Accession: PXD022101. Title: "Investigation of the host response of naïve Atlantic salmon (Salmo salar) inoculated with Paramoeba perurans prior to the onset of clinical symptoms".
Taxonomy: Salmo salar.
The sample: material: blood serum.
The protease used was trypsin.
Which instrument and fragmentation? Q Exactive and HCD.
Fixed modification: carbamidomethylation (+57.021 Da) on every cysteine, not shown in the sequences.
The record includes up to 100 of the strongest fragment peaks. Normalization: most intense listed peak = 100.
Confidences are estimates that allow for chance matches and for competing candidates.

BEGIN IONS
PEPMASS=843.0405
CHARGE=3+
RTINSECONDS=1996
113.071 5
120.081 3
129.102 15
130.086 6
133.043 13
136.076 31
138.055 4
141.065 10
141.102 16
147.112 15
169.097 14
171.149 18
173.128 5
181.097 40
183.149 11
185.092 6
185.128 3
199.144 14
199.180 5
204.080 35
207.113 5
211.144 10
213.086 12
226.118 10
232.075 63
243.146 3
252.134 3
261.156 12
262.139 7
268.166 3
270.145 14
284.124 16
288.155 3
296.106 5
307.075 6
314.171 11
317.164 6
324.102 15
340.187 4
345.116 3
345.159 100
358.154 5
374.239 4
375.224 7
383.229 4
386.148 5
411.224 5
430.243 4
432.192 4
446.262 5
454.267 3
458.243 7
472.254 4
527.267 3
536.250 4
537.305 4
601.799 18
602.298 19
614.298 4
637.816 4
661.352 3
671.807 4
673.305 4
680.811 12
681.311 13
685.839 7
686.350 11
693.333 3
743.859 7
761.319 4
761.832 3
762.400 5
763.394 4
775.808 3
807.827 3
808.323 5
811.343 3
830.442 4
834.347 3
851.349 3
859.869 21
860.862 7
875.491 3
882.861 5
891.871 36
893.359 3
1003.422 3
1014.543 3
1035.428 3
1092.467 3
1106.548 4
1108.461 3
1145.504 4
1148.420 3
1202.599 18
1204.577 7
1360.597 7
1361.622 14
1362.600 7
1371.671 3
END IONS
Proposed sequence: CALISSIPAGCSTTFQCHGM[Oxidation]QGK
Probability correct: 90%
Molecular formula: C103H167N31O35S4
Matched intensity: 40%
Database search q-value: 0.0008
Source protein: Uncharacterized protein isoform X1 (LOC106605344, A0A1S3RWS0)
Precursor neutral mass: 2526.100 Da
Assigned peaks: 120.081 (imm F); 129.102 (y1-H2O); 130.086 (y1-NH3); 133.043 (a1); 147.112 (y1); 204.080 (a2); 226.118 (PAG internal); 232.075 (b2); 270.145 (ISS-H2O internal); 288.155 (ISS internal); 317.164 (a3); 345.159 (b3); 386.148 (PAGC internal); 458.243 (b4); 472.254 (y5-CH4SO); 527.267 (b5-H2O); 536.250 (y5); 614.298 (b6-H2O); 673.305 (y6); 807.827 (y14++); 808.323 (y14++ isotope); 859.869 (y16-CH4SO++); 882.861 (y16-H2O++); 891.871 (y16++); 1108.461 (y9)
Another precursor seems to contribute: VVDPAPDDLTSQALDK (2+, m/z 842.42): 199.144 (b2); 262.139 (y2); 314.171 (b3); 375.224 (y3); 411.224 (b4); 446.262 (y4); 661.352 (y6); 762.400 (y7)